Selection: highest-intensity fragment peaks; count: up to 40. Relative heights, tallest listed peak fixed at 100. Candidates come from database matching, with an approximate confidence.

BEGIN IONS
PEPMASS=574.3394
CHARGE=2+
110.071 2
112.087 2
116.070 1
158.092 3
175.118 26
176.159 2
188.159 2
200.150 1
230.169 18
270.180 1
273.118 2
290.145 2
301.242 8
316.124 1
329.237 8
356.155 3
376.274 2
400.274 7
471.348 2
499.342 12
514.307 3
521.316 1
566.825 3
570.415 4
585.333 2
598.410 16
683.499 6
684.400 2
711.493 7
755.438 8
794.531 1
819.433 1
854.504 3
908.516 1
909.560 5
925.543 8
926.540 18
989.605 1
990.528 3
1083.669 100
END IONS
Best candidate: [TMT6plex]-VAVVIM[Oxidation]DR [0.99]
Molecular formula: C47[13C]4H91N12[15N]O14S
Precursor mass error: +0.8 ppm
Bonds covered: 7 of 7
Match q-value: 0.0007
Species: Nematostella vectensis
Order taken from the database: none
Annotated peaks: 112.09: immonium R-NH3, 158.09: y1-NH3, 175.12: y1, 230.17: intact tag, 270.18: int. AVV, 273.12: y2-NH3, 290.15: y2, 301.24: a1, 329.24: b1, 400.27: b2, 471.35: a3, 499.34: b3, 570.42: a4, 585.33: y5-CH4SO, 598.41: b4, 683.50: a5, 684.40: y6-CH4SO, 711.49: b5, 755.44: y7-CH4SO, 794.53: b6-CH4SO, 819.43: y7, 909.56: b7-CH4SO

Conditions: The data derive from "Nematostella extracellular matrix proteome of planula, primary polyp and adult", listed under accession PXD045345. organism=Nematostella vectensis. Experimental condition: material: decellularized mesoglea (extracellular matrix). The proteins underwent trypsin digestion. Which instrument? Q Exactive.